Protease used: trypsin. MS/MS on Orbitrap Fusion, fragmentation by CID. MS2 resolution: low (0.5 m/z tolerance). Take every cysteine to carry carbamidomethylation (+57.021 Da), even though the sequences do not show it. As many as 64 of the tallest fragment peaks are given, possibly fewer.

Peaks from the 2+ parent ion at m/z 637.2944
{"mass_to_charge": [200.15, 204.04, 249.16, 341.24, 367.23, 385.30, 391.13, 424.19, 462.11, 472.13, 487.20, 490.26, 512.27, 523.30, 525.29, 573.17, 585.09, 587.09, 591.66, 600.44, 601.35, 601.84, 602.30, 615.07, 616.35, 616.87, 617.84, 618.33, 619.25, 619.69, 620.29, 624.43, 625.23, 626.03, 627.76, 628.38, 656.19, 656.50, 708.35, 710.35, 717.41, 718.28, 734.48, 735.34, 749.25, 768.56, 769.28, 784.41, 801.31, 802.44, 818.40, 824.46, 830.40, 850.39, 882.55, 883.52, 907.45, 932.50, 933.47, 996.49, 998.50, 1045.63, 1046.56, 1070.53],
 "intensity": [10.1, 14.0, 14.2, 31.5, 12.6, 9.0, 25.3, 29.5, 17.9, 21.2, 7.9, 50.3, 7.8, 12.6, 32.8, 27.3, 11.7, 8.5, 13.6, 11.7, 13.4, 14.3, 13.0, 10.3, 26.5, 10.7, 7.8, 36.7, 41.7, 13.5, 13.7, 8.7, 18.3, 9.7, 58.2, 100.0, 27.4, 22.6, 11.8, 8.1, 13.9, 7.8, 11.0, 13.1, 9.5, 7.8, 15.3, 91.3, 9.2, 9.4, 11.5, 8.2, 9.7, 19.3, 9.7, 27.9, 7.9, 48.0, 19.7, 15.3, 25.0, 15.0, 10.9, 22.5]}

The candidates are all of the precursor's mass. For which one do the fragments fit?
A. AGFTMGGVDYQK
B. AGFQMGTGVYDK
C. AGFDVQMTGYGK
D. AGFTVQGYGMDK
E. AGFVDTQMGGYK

C, namely AGFDVQMTGYGK. The b and y ion matches total 3 for A, 4 for B, 17 for C, 4 for D and 10 for E.

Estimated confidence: almost certain
Matched peaks:
m/z 204.04: y2
m/z 367.23: y3
m/z 424.19: y4
m/z 525.29: y5
m/z 656.19: y6
m/z 784.41: y7
m/z 883.52: y8
m/z 998.50: y9
m/z 601.84: y11^2+
m/z 391.13: b4
m/z 490.26: b5
m/z 618.33: b6
m/z 749.25: b7
m/z 850.39: b8
m/z 907.45: b9
m/z 1070.53: b10
m/z 628.38: precursor-H2O^2+